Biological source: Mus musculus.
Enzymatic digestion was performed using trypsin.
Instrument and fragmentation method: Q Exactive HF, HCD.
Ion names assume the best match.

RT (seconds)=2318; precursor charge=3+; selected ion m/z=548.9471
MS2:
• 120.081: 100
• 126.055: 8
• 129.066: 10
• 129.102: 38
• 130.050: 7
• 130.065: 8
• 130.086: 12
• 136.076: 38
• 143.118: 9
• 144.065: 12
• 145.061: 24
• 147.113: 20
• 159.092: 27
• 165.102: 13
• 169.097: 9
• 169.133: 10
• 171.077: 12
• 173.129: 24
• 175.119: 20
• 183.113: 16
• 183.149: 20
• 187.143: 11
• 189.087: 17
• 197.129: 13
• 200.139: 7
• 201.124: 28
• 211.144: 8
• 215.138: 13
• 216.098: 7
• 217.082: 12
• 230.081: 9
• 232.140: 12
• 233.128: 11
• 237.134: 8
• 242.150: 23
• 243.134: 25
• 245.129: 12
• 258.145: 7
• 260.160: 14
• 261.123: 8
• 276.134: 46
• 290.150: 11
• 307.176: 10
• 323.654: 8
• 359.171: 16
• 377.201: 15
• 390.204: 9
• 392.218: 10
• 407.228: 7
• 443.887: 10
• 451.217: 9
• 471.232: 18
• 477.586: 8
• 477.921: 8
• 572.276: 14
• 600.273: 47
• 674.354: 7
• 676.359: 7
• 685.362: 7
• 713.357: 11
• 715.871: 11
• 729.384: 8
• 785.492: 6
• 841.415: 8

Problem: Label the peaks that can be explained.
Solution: 147.113 = y1, 377.201 = y3, 676.359 = y5, 471.232 = b4, 600.273 = b5, 713.357 = b6, 841.415 = b7, 129.102 = y1-H2O, 130.086 = y1-NH3, 258.145 = y2-H2O, 237.134 = y4-NH3++, 572.276 = a5, 685.362 = a6, 159.092 = Imm-W

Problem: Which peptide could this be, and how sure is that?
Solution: REANELQQWITEK
Reliability: 0.99
Not ruled out: nothing close

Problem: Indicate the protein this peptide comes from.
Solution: Spectrin alpha chain, non-erythrocytic 1 (Sptan1, P16546), residues 1098 to 1110.